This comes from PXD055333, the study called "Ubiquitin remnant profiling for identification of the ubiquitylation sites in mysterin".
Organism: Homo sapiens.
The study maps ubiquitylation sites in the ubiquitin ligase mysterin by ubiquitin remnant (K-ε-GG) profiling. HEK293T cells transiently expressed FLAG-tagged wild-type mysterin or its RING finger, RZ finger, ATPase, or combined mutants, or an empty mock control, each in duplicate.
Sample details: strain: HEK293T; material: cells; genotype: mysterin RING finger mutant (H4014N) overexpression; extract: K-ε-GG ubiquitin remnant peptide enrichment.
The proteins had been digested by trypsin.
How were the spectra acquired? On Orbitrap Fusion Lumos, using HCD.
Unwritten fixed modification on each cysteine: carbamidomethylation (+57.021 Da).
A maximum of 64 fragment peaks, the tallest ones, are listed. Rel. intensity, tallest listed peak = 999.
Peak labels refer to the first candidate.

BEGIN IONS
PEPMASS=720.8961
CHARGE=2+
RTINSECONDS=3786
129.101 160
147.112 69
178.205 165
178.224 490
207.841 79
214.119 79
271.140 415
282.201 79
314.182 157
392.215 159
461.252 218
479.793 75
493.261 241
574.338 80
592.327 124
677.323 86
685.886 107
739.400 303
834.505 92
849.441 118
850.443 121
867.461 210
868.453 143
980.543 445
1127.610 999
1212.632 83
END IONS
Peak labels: y1 147.112; y4 392.215; y5 493.261; y6 592.327; y7 739.400; y8 867.461; y9 980.543; y10 1127.610; b2 314.182; b3 461.252; b4 574.338; y1-H2O 129.101; y8-H2O 849.441; y8-NH3 850.443
Candidate: AK[GG]FLQFVTGTSK [99%]
Modifications: a diglycine remnant of ubiquitin on K2 | Formula: C66H105N17O19 | Monoisotopic mass: 1439.7773 Da | Precursor error: +0.3 ppm | Explained intensity: 64% | Bond coverage: 8 of 11 | Observed mass: 1439.778 Da